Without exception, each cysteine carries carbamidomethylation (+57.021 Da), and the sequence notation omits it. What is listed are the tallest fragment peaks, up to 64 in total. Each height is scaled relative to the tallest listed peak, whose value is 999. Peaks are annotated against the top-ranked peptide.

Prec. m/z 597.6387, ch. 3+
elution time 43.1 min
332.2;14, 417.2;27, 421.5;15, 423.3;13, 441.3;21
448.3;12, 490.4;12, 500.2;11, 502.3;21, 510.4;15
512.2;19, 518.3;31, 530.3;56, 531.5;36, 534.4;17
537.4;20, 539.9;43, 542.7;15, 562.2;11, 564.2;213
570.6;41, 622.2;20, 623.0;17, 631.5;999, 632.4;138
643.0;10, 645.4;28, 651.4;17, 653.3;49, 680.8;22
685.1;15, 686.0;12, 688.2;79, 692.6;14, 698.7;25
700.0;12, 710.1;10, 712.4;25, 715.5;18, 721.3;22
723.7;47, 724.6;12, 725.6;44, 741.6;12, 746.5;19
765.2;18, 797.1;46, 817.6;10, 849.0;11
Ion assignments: {"y_5": 518.3, "y_13(2+)": 688.2, "y_14(2+)": 723.7, "y_15(2+)": 797.1, "y_16(3+)": 564.2, "b_4": 417.2, "b_5": 530.3, "a_5": 502.3, "y_6 or y_12(2+)": 631.5}
Hits: {"TPM[Oxidation]AIPPSYADLGKSAR": 0.99}
Modified residues: oxidation on M3; Precursor mass error: -5.0 ppm; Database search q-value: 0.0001; Protein: Non-selective voltage-gated ion channel VDAC2 (VDAC2, A0A8V0ZV58)

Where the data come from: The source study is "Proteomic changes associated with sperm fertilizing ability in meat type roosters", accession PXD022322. Material from Gallus gallus was analysed. Sample conditions: material: spermatozoa. The digesting enzyme was trypsin. Instrument used: LTQ Orbitrap Velos. Expect fragment mass errors of up to 0.5 m/z.